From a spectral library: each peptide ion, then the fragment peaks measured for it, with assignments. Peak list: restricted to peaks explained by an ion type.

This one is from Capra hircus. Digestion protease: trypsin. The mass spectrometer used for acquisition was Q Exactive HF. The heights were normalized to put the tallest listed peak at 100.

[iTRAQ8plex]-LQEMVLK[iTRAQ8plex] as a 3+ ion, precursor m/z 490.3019
101.071 21 imm Q
102.055 22 imm E
104.053 55 imm M
305.208 23 intact tag
390.297 8 a1
418.292 75 b1
451.313 69 y1
518.354 5 a2
546.351 50 b2
564.398 40 y2
647.399 16 a3
658.371 3 b3-NH3
663.471 11 y3
675.393 100 b3
778.437 9 a4
806.435 28 b4
905.497 3 b5
P(correct): 0.95